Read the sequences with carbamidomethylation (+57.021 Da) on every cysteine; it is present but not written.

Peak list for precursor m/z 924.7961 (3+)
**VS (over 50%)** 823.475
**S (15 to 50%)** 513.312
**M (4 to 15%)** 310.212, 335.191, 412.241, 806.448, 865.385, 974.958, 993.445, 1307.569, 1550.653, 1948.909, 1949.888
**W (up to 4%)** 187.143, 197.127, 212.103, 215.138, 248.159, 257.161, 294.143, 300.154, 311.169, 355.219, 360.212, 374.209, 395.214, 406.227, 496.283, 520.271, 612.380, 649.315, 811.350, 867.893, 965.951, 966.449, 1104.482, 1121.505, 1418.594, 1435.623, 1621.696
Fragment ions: y2 248.159, internal IAD 300.154, y3 335.191, y4 406.227, y5 520.271, y6 649.315, y15++ 811.350, y8 865.385, y16++ 867.893, y18-H2O++ 965.951, y18-NH3++ 966.449, y18++ 974.958, y9 993.445, y10-NH3 1104.482, y10 1121.505, y12 1307.569, y13-NH3 1418.594, y13 1435.623, y14 1550.653, y15 1621.696, y18 1948.909
Likeliest peptide: (ac)-IDRLQRITIADQGEQQSEENASTK
Match probability: 0.99
Formula: C113H190N36O45
Explained intensity: 29%
Cleavages seen: 14 of 23
Protein: DNA-directed RNA polymerase II subunit GRINL1A (POLR2M, P0CAP2)
Protein positions: 193-216
Taxon: Homo sapiens
Precursor neutral mass: 2771.366 Da
Residues whose order the peaks leave open: I1-R6, I7-T8, G13-E14, S17-E18, T23-K24

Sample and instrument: Taxonomy: Homo sapiens. Tandem mass spectra were obtained by HCD.